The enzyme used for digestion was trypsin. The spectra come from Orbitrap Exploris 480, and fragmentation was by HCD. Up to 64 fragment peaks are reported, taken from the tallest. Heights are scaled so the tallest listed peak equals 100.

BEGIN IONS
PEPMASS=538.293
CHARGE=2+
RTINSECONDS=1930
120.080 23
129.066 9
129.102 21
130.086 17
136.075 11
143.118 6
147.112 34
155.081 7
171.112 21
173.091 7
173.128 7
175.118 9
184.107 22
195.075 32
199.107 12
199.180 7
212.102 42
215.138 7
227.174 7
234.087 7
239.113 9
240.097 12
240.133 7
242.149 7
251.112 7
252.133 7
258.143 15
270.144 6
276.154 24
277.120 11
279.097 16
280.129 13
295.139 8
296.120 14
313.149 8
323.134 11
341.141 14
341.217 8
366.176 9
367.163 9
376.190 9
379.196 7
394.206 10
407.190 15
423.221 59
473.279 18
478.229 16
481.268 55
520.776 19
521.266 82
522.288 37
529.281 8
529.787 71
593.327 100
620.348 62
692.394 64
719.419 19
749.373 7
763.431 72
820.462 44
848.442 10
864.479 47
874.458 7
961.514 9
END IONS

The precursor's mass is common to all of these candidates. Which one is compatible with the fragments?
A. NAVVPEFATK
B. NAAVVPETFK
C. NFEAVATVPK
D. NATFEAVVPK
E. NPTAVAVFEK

The peptide is NPTAVAVFEK (E). Totals of matched b and y ions: 2 for A, 2 for B, 2 for C, 2 for D and 11 for E.

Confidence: 0.99
Explained peaks: 120.080 is imm(F), 129.102 is y1-H2O, 130.086 is y1-NH3, 143.118 is int AV-CO, 147.112 is y1, 155.081 is int TA-H2O, 171.112 is int AV, 173.091 is int TA, 184.107 is a2, 195.075 is b2-NH3, 199.107 is int PT, 212.102 is b2, 242.149 is int AVA, 252.133 is int PTA-H2O, 258.143 is y2-H2O, 270.144 is int PTA, 276.154 is y2, 295.139 is b3-H2O, 296.120 is b3-NH3, 313.149 is b3, 341.217 is int AVAV, 366.176 is b4-H2O, 367.163 is b4-NH3, 423.221 is y3, 481.268 is y9++, 522.288 is y4, 529.281 is p-H2O++, 593.327 is y5, 692.394 is y6, 763.431 is y7, 864.479 is y8